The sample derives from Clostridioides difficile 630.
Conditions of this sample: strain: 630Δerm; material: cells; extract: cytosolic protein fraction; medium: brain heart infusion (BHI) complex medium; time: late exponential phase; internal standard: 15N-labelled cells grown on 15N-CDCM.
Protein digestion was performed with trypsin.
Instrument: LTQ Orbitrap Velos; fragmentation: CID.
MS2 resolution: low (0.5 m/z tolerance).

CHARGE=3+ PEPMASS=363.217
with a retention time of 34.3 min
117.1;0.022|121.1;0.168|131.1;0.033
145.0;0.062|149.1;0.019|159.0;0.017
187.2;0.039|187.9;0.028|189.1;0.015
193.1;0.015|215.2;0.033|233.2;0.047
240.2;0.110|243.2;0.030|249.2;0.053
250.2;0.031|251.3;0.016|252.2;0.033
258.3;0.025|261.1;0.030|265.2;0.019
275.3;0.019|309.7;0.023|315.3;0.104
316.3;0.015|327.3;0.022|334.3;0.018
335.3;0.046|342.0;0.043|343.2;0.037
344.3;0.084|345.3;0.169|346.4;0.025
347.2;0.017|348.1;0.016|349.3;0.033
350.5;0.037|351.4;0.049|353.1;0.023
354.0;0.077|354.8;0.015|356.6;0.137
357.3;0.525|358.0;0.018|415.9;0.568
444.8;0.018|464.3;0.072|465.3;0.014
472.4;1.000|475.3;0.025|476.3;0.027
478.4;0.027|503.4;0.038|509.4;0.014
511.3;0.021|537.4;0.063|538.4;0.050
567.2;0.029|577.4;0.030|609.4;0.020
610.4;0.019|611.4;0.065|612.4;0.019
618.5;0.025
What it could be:
  GSLIVDEVKK (0.99)
Mods: none; Chemical formula: C48H86N12O16; Calculated monoisotopic mass: 1086.6285 Da; Share of listed intensity explained: 56%; Cleavages seen: 5 of 9; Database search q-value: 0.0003; Organism: Clostridioides difficile; Measured neutral mass: 1086.629 Da
Fragment annotation:
y4: 503.4
y5: 618.5
y7++: 415.9
y8++: 472.4
y8+++: 315.3
y9+++: 344.3
b2: 145.0
a2: 117.1
b3-H2O or y6+++: 240.2
p-H2O+++: 357.3